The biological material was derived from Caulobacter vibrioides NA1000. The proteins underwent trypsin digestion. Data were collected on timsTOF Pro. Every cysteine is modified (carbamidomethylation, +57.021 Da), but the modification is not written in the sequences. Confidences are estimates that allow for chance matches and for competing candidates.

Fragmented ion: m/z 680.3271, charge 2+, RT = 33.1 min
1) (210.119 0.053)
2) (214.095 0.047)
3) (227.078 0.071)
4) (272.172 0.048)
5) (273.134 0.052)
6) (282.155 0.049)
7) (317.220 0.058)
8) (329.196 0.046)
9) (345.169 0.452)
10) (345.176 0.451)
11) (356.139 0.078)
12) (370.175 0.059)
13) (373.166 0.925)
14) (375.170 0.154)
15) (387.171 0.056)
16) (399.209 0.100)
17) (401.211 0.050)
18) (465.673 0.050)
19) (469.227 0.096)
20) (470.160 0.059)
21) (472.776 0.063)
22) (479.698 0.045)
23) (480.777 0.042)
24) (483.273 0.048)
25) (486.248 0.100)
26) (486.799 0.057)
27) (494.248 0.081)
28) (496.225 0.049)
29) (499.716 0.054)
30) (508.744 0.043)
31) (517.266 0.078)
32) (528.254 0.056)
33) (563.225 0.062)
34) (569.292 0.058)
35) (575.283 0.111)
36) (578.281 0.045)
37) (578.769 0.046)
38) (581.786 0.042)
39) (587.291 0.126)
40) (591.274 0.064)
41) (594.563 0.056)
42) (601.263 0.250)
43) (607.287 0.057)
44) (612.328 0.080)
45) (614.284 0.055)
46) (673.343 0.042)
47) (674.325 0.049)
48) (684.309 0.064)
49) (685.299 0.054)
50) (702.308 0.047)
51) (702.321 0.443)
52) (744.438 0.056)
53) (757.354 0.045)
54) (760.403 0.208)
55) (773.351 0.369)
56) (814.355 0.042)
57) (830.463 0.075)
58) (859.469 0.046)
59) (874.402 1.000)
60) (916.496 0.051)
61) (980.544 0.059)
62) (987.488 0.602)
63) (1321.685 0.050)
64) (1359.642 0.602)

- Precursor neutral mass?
  Subtract 1.00728 from the m/z and multiply the result by 2: 1358.640 Da.

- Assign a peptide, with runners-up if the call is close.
  WWITATSDSHR
Estimated confidence: 0.99
Other contenders: none close

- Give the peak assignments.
  345.17 -> a2; 373.17 -> b2; 399.21 -> y3; 486.25 -> b3; 494.25 -> y9++; 496.23 -> y4-H2O; 569.29 -> b4-H2O; 578.28 -> y10-H2O++; 578.77 -> y10-NH3++; 587.29 -> b4; 601.26 -> y5; 684.31 -> y6-H2O; 685.30 -> y6-NH3; 702.32 -> y6; 773.35 -> y7; 874.40 -> y8; 987.49 -> y9; 1359.64 -> precursor

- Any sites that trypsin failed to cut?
  It has none.